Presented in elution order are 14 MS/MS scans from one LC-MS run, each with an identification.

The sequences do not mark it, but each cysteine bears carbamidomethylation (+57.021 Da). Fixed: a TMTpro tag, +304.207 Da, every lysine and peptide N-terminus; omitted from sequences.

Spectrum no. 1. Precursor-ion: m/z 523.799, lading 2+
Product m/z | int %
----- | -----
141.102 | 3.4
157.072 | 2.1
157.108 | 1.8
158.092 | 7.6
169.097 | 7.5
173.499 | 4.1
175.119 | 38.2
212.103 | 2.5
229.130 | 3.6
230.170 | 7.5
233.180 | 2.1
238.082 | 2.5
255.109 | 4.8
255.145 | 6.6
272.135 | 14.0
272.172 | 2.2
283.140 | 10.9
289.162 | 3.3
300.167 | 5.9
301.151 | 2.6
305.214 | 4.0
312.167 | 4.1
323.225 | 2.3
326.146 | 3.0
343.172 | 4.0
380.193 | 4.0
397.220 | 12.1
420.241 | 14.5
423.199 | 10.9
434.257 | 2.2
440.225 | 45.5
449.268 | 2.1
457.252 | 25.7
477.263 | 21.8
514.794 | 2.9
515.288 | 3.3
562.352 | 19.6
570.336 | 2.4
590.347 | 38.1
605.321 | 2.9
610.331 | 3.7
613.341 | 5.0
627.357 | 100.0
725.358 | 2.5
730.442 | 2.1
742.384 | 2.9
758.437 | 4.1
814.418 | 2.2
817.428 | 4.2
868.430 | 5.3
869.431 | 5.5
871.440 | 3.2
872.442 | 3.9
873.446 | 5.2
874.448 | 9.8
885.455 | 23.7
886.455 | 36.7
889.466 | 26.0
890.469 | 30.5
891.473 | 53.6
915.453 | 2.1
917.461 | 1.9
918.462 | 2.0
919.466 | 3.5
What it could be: {"DGLQGPR": "95%"}
Explained peaks: y6+ 627.357, y4-NH3+ 440.225, y1+ 175.119, b3+ 590.347, y4+ 457.252, b2+ 477.263, a3+ 562.352, b1+ 420.241, int(QGP) 283.140, y1-NH3+ 158.092, y2-NH3+ 255.145, y3-NH3+ 312.167, whole tag 305.214, y6-NH3+ 610.331, y4++ 229.130, p-NH3++ 515.288, p-H2O++ 514.794, y5+ 570.336, y2+ 272.172, a2+ 449.268, y1-H2O+ 157.108

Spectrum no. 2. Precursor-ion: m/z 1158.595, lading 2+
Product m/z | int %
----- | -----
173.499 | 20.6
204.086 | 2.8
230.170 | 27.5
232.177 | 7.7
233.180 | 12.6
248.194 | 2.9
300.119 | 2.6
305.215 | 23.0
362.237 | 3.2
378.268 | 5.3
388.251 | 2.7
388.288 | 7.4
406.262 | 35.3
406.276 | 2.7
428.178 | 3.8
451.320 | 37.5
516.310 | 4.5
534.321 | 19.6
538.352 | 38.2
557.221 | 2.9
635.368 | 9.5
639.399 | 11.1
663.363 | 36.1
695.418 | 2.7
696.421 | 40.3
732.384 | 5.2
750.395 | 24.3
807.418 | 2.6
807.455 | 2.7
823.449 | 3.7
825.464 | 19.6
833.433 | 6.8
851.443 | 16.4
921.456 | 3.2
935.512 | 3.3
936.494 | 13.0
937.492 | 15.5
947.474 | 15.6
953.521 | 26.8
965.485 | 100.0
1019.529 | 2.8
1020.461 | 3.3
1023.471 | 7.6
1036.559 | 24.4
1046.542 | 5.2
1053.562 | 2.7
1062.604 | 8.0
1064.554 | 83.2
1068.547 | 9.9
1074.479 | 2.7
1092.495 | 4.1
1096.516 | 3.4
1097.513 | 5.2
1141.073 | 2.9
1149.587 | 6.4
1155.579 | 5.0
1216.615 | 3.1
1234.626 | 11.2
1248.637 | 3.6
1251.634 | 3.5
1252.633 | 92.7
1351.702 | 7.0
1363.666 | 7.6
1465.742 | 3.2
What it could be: {"TQESTNVPSDQEGTSK": "99%"}
Explained peaks: b6+ 965.485, y9+ 1252.633, b7+ 1064.554, y4+ 696.421, y2+ 538.352, y1+ 451.320, b3+ 663.363, b1+ 406.262, y6+ 953.521, a7+ 1036.559, b4+ 750.395, whole tag 305.215, y5+ 825.464, b2+ 534.321, b5+ 851.443, b6-H2O+ 947.474, a6+ 937.492, y6-NH3+ 936.494, y9-H2O+ 1234.626, y3+ 639.399, y7+ 1068.547, a3+ 635.368, b10+ 1363.666, y10+ 1351.702, b5-H2O+ 833.433, p-H2O++ 1149.587, a1+ 378.268, b7-H2O+ 1046.542, b4-H2O+ 732.384, y8+ 1155.579, b2-H2O+ 516.310, int(PSDQ) 428.178, a5+ 823.449, b9+ 1248.637, y6-H2O+ 935.512, y11+ 1465.742, int(PSDQE) 557.221, y5-H2O+ 807.455, int(PSD) 300.119

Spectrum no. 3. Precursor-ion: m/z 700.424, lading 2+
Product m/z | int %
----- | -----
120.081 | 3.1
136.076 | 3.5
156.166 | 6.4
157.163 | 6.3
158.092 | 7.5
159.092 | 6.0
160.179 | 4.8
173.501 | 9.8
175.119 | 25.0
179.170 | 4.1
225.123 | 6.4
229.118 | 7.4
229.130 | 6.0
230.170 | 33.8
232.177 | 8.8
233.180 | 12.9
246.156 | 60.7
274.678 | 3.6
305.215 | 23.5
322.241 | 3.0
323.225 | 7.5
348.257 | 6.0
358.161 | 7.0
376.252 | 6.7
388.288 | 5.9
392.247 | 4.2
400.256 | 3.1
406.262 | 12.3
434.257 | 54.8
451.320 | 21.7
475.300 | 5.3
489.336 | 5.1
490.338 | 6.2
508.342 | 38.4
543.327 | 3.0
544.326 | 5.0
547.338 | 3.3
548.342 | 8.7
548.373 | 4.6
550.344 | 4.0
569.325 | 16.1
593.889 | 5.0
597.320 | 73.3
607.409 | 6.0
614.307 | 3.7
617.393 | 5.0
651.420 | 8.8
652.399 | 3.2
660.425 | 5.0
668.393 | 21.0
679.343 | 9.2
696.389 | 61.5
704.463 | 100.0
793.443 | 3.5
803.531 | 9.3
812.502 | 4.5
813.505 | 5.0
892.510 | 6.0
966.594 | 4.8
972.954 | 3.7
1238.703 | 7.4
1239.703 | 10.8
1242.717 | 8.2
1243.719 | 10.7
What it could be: {"EYVPVGK": "99%"}
Explained peaks: y4+ 704.463, b2+ 597.320, b3+ 696.389, b1+ 434.257, y2+ 508.342, whole tag 305.215, y1+ 451.320, a3+ 668.393, a2+ 569.325, a1+ 406.262, y5+ 803.531, b5+ 892.510, y3+ 607.409, y6+ 966.594, b4+ 793.443, imm Y 136.076

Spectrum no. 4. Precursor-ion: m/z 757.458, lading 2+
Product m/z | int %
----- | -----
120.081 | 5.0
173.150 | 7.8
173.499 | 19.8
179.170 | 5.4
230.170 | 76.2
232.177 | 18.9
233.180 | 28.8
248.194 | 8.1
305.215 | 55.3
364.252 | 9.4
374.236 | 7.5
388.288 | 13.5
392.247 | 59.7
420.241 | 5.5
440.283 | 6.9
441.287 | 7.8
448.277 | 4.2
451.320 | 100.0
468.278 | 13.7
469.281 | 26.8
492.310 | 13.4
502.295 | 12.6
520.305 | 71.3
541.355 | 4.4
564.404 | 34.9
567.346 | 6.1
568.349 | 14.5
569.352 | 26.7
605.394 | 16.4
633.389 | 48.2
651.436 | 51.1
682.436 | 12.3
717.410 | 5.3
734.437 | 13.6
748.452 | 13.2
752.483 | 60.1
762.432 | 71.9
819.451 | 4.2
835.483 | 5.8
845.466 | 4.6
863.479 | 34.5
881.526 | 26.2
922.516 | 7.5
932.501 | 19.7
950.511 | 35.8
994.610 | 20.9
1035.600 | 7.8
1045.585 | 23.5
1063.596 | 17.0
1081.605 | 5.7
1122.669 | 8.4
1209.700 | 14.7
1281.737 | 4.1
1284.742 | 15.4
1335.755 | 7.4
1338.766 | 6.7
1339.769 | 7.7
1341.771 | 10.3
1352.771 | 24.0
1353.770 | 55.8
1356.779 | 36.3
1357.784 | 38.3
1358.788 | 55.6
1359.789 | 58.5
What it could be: {"SQLETSLK": "99%"}
Explained peaks: y1+ 451.320, b4+ 762.432, b2+ 520.305, y4+ 752.483, b1+ 392.247, whole tag 305.215, y3+ 651.436, b3+ 633.389, b6+ 950.511, y2+ 564.404, b5+ 863.479, y5+ 881.526, b7-H2O+ 1045.585, y6+ 994.610, b6-H2O+ 932.501, b7+ 1063.596, a3+ 605.394, a4+ 734.437, a2+ 492.310, p-H2O++ 748.452, b2-H2O+ 502.295, a1+ 364.252, y7+ 1122.669, a7+ 1035.600, a6+ 922.516, a5+ 835.483, b5-H2O+ 845.466

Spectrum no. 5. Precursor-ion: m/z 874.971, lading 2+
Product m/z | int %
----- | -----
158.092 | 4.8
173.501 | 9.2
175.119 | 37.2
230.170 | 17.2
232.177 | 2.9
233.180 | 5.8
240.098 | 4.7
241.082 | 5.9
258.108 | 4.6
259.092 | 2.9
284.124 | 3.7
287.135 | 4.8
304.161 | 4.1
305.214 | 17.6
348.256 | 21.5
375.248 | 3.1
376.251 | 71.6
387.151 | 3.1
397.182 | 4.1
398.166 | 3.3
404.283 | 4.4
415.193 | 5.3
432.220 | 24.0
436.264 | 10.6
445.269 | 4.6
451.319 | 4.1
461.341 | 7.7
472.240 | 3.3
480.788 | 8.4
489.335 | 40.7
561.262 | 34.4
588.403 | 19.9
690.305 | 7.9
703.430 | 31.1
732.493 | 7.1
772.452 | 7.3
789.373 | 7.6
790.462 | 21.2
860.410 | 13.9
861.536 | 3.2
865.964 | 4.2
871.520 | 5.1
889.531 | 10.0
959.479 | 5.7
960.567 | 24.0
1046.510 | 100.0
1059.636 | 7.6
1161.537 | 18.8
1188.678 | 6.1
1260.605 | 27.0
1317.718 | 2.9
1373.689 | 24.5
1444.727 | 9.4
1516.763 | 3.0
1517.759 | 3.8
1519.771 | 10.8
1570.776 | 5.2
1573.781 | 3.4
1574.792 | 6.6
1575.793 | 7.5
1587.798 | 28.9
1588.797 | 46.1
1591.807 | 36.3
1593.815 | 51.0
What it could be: {"AIVDSVAVEEQER": "99%"}
Explained peaks: y9+ 1046.510, b1+ 376.251, b2+ 489.335, y1+ 175.119, y4+ 561.262, b4+ 703.430, y11+ 1260.605, y12+ 1373.689, y3+ 432.220, b7+ 960.567, a1+ 348.256, b5+ 790.462, b3+ 588.403, y10+ 1161.537, whole tag 305.214, y7+ 860.410, b6+ 889.531, y5+ 690.305, a2+ 461.341, b8+ 1059.636, y6+ 789.373, b5-H2O+ 772.452, b9+ 1188.678, int(EE-H2O) 241.082, y8+ 959.479, y3-NH3+ 415.193, b6-H2O+ 871.520, y2-NH3+ 287.135, y1-NH3+ 158.092, int(EQ-H2O) 240.098, int(EQ) 258.108, p-H2O++ 865.964, y2+ 304.161, a6+ 861.536, int(EEQ) 387.151, int(EE) 259.092, b10+ 1317.718

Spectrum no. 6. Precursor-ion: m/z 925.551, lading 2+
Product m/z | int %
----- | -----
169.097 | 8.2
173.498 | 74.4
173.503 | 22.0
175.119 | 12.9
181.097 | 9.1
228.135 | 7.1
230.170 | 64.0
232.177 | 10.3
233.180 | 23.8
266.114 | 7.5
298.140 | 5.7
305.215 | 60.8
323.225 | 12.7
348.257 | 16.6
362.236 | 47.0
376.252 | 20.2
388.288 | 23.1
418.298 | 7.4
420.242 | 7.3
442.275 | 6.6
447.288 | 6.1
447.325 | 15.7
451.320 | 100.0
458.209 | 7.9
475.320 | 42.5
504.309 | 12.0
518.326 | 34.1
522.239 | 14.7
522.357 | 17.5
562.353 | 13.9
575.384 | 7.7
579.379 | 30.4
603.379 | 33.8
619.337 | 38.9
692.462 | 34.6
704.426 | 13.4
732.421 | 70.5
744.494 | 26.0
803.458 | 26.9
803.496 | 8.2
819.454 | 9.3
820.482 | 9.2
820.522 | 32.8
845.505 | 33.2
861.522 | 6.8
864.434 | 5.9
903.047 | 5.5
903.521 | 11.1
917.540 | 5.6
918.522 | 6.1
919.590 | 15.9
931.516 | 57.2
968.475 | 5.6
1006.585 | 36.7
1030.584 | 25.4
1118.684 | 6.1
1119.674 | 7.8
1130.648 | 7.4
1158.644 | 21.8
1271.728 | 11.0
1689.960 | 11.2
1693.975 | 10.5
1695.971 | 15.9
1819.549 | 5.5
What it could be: {"GIQEAQVQLQK": "99%"}
Explained peaks: y1+ 451.320, b4+ 732.421, whole tag 305.215, b6+ 931.516, b1+ 362.236, b2+ 475.320, y3+ 692.462, b3+ 603.379, y4+ 820.522, y2+ 579.379, b5+ 803.458, b7+ 1030.584, b8+ 1158.644, y5+ 919.590, a2+ 447.325, y2-NH3+ 562.353, a4+ 704.426, a6+ 903.521, b9+ 1271.728, y4-NH3+ 803.496, a3+ 575.384, a8+ 1130.648, int(QV) 228.135, y7+ 1118.684

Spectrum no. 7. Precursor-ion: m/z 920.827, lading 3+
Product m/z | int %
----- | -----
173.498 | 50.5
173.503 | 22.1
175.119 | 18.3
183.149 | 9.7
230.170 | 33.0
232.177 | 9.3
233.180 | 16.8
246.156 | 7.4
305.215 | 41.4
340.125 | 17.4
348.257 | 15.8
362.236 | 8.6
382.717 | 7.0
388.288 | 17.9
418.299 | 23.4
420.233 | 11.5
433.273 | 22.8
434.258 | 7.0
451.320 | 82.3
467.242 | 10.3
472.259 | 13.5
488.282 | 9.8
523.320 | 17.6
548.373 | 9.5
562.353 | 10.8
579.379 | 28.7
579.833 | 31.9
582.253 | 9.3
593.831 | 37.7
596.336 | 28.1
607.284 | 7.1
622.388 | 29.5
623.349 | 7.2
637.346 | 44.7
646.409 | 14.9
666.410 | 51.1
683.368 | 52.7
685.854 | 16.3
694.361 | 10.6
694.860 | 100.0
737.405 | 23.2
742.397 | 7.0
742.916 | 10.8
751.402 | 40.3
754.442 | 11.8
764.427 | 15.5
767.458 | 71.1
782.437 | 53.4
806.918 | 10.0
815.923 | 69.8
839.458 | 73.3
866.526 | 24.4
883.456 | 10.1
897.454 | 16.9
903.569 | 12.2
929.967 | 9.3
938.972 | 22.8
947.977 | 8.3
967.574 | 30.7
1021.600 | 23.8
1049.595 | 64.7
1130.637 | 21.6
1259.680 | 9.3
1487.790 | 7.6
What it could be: {"GAYSVGPLHSDLEYTVTSQK": "99%"}
Explained peaks: b11++ 694.860, y1+ 451.320, b6+ 839.458, y4+ 767.458, b13++ 815.923, b8+ 1049.595, b5+ 782.437, b4+ 683.368, y3+ 666.410, b10++ 637.346, whole tag 305.215, b12++ 751.402, b9++ 593.831, y6+ 967.574, y2+ 579.379, b3+ 596.336, y5+ 866.526, a8+ 1021.600, b15-H2O++ 938.972, b2+ 433.273, y7+ 1130.637, int(HSD) 340.125, b14++ 897.454, b11-H2O++ 685.854, b5-H2O+ 764.427, a5+ 754.442, y2-NH3+ 562.353, b13-H2O++ 806.918, y8+ 1259.680, b1+ 362.236, b15++ 947.977, y10+ 1487.790, b12-H2O++ 742.397

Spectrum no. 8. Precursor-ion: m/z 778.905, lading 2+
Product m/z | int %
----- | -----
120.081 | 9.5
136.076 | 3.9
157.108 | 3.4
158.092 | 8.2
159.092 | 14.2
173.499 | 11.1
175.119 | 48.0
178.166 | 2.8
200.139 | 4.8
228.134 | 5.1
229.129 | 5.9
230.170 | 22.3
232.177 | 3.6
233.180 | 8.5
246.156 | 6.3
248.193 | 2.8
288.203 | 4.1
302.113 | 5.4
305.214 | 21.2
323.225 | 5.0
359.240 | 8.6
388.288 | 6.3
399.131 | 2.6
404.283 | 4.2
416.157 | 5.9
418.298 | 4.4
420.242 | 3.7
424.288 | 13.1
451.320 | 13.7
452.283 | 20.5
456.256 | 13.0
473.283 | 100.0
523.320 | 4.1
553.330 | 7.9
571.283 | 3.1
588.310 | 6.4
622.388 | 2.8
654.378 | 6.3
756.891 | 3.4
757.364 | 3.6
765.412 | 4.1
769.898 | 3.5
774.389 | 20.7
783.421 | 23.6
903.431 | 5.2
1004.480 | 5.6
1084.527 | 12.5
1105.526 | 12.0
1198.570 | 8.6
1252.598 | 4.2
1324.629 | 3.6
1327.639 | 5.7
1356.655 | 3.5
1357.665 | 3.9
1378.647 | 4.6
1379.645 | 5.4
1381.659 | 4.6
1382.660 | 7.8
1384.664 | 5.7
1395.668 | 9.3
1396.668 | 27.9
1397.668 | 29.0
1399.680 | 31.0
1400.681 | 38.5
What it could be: {"FTTEWDNLAR": "99%"}
Explained peaks: y4+ 473.283, y1+ 175.119, b4+ 783.421, whole tag 305.214, y6+ 774.389, b1+ 452.283, imm W 159.092, a1+ 424.288, y4-NH3+ 456.256, b6+ 1084.527, y9+ 1105.526, imm F 120.081, y3+ 359.240, b7+ 1198.570, y1-NH3+ 158.092, b2+ 553.330, y5+ 588.310, b3+ 654.378, y2+ 246.156, y2-NH3+ 229.129, int(WDN) 416.157, y8+ 1004.480, int(WD) 302.113, y7+ 903.431, int(NL) 228.134, int(NL-CO) 200.139, b4-H2O+ 765.412, y6-NH3+ 757.364, p-H2O++ 769.898, y1-H2O+ 157.108, y5-NH3+ 571.283

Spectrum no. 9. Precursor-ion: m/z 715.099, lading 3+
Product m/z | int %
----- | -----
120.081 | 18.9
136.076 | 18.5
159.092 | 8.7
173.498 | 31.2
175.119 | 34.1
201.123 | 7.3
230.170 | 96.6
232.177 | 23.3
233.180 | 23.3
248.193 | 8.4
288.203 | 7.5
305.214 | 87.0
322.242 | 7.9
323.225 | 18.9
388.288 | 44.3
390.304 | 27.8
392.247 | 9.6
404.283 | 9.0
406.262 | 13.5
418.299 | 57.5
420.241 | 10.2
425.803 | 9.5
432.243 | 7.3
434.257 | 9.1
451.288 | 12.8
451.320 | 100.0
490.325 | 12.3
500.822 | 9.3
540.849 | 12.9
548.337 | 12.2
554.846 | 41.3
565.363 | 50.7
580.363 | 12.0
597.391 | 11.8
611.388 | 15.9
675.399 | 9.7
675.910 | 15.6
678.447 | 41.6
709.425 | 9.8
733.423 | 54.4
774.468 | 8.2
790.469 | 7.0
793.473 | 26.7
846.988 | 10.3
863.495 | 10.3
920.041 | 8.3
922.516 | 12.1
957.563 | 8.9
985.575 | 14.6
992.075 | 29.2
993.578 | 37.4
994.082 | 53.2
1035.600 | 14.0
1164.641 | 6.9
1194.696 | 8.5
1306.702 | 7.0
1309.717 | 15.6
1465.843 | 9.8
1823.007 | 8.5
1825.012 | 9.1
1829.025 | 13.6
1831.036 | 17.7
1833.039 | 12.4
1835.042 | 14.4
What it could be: {"IKEELEDLNK": "99%"}
Explained peaks: y1+ 451.320, whole tag 305.214, b1+ 418.299, b7++ 733.423, y2+ 565.363, y3+ 678.447, b4++ 554.846, a1+ 390.304, y4+ 793.473, b5++ 611.388, b6++ 675.910, y6+ 1035.600, b3++ 490.325, y2-NH3+ 548.337, y5+ 922.516, y9++ 863.495, b9++ 846.988, b7+ 1465.843, p-NH3+++ 709.425, b2++ 425.803, y7+ 1164.641

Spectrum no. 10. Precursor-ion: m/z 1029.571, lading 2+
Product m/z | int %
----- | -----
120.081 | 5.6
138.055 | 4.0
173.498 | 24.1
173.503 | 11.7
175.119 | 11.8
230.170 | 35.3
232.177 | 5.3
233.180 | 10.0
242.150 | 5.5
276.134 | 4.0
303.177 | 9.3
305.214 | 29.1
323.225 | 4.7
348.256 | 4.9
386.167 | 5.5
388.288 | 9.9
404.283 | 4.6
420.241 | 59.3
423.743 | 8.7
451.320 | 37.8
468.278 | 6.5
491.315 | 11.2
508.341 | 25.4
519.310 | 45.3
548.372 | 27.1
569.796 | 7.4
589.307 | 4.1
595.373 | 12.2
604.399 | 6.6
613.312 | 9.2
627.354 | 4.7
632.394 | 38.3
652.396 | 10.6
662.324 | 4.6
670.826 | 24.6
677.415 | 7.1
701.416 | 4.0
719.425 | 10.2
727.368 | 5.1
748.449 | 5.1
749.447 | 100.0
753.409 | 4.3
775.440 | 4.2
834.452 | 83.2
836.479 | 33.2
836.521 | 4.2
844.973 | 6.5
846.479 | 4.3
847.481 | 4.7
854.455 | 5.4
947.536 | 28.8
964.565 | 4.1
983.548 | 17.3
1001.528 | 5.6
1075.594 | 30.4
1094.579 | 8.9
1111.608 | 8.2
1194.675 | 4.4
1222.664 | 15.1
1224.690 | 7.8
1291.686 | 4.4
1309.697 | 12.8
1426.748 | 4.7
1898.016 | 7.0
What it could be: {"DVISDIQFSPGSGK": "99%"}
Explained peaks: y5+ 749.447, b5+ 834.452, b1+ 420.241, b2+ 519.310, b3+ 632.394, y1+ 451.320, y6+ 836.479, b7+ 1075.594, whole tag 305.214, b6+ 947.536, y2+ 508.341, y7+ 983.548, b8+ 1222.664, b9+ 1309.697, y3+ 595.373, a2+ 491.315, y4+ 652.396, b4+ 719.425, y8-NH3+ 1094.579, y8+ 1111.608, y9+ 1224.690, a3+ 604.399, imm F 120.081, int(IQ) 242.150, y11+ 1426.748, b9-H2O+ 1291.686, a8+ 1194.675, b4-H2O+ 701.416, int(QF) 276.134

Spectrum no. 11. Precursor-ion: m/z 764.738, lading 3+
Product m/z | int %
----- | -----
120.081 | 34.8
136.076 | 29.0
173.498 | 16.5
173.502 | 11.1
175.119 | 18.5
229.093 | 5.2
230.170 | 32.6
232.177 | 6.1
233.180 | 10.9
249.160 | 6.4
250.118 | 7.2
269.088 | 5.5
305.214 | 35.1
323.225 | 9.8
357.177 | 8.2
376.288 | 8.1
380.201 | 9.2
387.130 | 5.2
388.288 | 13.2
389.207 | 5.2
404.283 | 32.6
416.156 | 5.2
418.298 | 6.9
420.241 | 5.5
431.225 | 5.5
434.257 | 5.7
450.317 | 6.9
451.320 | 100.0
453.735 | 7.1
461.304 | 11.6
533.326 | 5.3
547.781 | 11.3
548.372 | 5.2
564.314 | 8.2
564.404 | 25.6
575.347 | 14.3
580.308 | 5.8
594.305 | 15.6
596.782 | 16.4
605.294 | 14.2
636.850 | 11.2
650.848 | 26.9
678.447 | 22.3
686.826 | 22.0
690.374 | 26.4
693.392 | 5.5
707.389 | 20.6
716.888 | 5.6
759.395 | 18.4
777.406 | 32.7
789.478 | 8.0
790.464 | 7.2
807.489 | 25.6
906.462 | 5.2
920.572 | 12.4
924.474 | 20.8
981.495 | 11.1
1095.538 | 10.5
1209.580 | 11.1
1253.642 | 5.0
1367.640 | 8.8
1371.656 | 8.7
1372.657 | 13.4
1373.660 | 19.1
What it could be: {"VGNDSFGNNYIENLK": "99%"}
Explained peaks: y1+ 451.320, whole tag 305.214, imm F 120.081, b5+ 777.406, b1+ 404.283, imm Y 136.076, b4+ 690.374, y4+ 807.489, y2+ 564.404, y3+ 678.447, b6+ 924.474, b10+ isotope 1373.660, b5-H2O+ 759.395, b3+ 575.347, b10+ 1372.657, y5+ 920.572, b2+ 461.304, b9+ 1209.580, b7+ 981.495, b8+ 1095.538, int(IEN) 357.177, a1+ 376.288, y4-H2O+ 789.478, y4-NH3+ 790.464, int(NN) 229.093, b6-H2O+ 906.462

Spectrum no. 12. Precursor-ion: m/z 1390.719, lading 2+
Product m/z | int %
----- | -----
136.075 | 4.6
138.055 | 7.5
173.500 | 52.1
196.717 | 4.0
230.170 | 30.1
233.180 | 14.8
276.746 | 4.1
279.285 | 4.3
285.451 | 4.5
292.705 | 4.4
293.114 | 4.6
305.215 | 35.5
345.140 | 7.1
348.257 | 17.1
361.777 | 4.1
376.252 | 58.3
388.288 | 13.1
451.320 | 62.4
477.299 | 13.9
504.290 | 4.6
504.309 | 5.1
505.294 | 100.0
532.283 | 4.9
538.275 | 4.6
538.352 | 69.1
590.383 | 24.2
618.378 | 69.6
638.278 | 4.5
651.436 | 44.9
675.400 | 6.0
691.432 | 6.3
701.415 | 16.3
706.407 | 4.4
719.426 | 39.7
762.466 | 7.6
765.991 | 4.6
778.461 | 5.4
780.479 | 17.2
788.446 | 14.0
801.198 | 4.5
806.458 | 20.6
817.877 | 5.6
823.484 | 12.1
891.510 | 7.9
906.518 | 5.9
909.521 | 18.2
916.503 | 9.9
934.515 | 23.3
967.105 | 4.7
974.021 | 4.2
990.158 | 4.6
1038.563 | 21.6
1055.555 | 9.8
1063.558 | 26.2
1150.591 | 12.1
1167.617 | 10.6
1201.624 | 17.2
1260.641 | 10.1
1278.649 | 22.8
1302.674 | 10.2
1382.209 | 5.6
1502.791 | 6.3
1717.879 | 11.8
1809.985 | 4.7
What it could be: {"AEITSQESQISTYEEELSK": "99%"}
Explained peaks: b2+ 505.294, b3+ 618.378, y2+ 538.352, y1+ 451.320, b1+ 376.252, y3+ 651.436, b4+ 719.426, whole tag 305.215, b7+ 1063.558, a3+ 590.383, b6+ 934.515, b9+ 1278.649, y6+ 1038.563, b5+ 806.458, y5+ 909.521, y4+ 780.479, y7+ 1201.624, a1+ 348.257, b4-H2O+ 701.415, b5-H2O+ 788.446, a2+ 477.299, b8+ 1150.591, y12+ 1717.879, y8+ 1302.674, b9-H2O+ 1260.641, b6-H2O+ 916.503, y5-H2O+ 891.510, y4-H2O+ 762.466, int(SQE) 345.140, a4+ 691.432, y10+ 1502.791, a6+ 906.518, p-NH3++ 1382.209, a5+ 778.461, int(YE) 293.114, imm Y 136.075

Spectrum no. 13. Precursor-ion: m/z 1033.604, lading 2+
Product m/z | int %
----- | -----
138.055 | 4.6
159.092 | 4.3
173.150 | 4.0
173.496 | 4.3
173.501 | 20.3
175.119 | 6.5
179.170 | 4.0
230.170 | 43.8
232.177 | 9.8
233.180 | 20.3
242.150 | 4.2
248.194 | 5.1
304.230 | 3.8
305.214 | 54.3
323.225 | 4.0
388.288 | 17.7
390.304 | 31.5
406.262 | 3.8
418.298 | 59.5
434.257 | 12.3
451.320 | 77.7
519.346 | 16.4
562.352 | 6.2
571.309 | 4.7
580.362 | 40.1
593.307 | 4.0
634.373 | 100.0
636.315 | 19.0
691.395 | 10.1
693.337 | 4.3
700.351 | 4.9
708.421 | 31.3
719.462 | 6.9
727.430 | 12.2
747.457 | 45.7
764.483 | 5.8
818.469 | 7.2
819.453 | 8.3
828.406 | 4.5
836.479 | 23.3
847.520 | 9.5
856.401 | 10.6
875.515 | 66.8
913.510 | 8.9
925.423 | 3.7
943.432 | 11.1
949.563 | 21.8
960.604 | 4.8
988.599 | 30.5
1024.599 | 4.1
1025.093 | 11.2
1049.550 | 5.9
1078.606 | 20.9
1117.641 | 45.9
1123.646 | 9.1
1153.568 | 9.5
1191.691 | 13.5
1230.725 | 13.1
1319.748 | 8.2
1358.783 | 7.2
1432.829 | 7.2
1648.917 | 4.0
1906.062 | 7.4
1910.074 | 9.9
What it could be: {"LTDIQIELQQEK": "99%"}
Explained peaks: b3+ 634.373, y1+ 451.320, b5+ 875.515, b1+ 418.298, whole tag 305.214, b7+ 1117.641, b4+ 747.457, y2+ 580.362, a1+ 390.304, y3+ 708.421, b6+ 988.599, y4+ 836.479, y5+ 949.563, y6+ 1078.606, b2+ 519.346, y7+ 1191.691, b8+ 1230.725, p-NH3++ 1025.093, y3-NH3+ 691.395, a5+ 847.520, y4-NH3+ 819.453, y8+ 1319.748, y4-H2O+ 818.469, y9+ 1432.829, b9+ 1358.783, a4+ 719.462, y2-H2O+ 562.352, a6+ 960.604, int(IQ) 242.150, p-H2O++ 1024.599, y11+ 1648.917

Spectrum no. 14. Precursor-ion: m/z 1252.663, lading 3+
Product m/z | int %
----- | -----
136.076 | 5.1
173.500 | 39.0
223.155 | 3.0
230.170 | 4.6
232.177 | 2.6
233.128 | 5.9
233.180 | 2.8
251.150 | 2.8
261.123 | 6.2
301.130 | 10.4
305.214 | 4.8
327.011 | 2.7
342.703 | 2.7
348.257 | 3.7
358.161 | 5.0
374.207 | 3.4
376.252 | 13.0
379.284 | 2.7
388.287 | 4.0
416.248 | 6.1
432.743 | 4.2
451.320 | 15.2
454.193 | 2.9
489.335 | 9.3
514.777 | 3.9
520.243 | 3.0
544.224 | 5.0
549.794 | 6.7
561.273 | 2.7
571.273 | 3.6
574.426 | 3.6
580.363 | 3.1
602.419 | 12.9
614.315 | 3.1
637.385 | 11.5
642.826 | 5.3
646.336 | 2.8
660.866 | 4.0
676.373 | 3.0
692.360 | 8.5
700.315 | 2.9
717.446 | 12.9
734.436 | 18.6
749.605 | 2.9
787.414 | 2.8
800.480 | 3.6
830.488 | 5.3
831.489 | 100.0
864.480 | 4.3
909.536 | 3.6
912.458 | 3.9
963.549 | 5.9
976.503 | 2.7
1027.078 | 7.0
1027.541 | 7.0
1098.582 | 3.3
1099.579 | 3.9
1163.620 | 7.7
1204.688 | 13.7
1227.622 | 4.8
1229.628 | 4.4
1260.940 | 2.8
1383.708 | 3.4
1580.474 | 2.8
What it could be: {"ALIDM(+15.99)YAEGVADLDEIVLHYPYIPPGEK": "99%"}
Explained peaks: y5+ 831.489, y4+ 734.436, y1+ 451.320, y8+ 1204.688, b1+ 376.252, b4+ 717.446, b3+ 602.419, y3+ 637.385, int(HY) 301.130, b2+ 489.335, b8-CH4SO+ 1163.620, b6+ 1027.541, int(YP) 261.123, y5++ 416.248, int(YP-CO) 233.128, b6-CH4SO+ 963.549, imm Y 136.076, int(LDE) 358.161, b8+ 1227.622, whole tag 305.214, b5+ 864.480, b7+ isotope 1099.579, a1+ 348.257, b5-CH4SO+ 800.480, a3+ 574.426, int(PYI) 374.207, b10+ 1383.708, b7+ 1098.582, y2+ 580.363, int(LH-CO) 223.155, int(LH) 251.150

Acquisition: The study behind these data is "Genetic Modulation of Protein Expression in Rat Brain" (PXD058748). Source species: Rattus norvegicus. Conditions of this sample: material: whole brain. Proteolysis: trypsin. Recorded with HCD fragmentation (instrument: Orbitrap Fusion).